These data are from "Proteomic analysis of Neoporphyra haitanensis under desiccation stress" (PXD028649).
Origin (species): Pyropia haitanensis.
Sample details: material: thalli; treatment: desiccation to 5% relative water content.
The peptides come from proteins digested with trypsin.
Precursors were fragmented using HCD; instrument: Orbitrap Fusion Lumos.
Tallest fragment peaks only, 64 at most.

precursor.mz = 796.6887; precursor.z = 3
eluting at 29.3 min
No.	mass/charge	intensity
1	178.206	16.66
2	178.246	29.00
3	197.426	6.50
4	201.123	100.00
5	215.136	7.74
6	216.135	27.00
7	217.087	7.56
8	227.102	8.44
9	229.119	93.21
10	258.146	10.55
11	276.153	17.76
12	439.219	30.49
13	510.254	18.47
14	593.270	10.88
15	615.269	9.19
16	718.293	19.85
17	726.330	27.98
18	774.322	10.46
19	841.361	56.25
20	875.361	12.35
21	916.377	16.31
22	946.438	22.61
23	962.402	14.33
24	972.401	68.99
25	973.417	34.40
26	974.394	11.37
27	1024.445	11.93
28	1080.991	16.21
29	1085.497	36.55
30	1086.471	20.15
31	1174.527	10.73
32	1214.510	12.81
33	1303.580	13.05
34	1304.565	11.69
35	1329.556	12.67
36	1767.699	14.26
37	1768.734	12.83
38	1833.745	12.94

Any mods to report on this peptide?
Yes, the peptide bears oxidation on M9.

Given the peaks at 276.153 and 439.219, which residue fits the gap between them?
With a residue mass of 163.063, tyrosine (Y) matches the gap of 163.066.

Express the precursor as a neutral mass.
Mass (neutral) 2387.044 Da, computed as (m/z − 1.00728) × 3.

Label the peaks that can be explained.
276.153 -> y2, 439.219 -> y3, 510.254 -> y4, 726.330 -> y6, 841.361 -> y7, 972.401 -> y8, 1085.497 -> y9, 1214.510 -> y10, 1329.556 -> y11, 916.377 -> y15^2, 229.119 -> b2, 1174.527 -> b10, 1303.580 -> b11, 258.146 -> y2-18, 201.123 -> a2, 216.135 -> internal SK, 227.102 -> internal PE

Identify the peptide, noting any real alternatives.
VELSKPEEM(+15.99)DELMDSEAYEK
ID confidence: very high